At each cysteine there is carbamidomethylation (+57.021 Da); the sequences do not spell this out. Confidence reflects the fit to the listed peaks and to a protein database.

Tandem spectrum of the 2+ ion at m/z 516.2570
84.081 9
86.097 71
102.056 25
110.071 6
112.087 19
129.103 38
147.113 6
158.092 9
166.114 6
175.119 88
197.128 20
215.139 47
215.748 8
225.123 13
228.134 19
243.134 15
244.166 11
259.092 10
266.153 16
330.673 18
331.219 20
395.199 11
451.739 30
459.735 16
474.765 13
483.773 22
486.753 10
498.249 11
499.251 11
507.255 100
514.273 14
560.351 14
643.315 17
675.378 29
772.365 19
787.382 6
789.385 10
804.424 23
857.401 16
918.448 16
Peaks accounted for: 175.119 [y1], 331.219 [y2], 266.153 [y4^2+], 330.673 [y5^2+], 789.385 [y6], 395.199 [y6^2+], 451.739 [y7^2+], 243.134 [b2], 857.401 [b7], 158.092 [y1-17], 514.273 [y4-17], 643.315 [y5-17], 772.365 [y6-17], 225.123 [b2-18], 102.056 [a1], 215.139 [a2], 507.255 [precursor-18^2+], 259.092 [int(EE)], 86.097 [Imm-L/I], 112.087 [Imm-R-17]
Assignment: ELEEAERR, secure
Mods: none | Share of listed intensity explained: 66% | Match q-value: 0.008 | Protein match: NADH-quinone oxidoreductase subunit H (nuoH, Q0RRW1) | Position in protein: 392-399 | Observed mass: 1030.499 Da

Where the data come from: The material is from Frankia alni ACN14a. Conditions of this sample: strain: ACN14a. The peptides result from digestion with trypsin. Spectra were acquired on Q Exactive.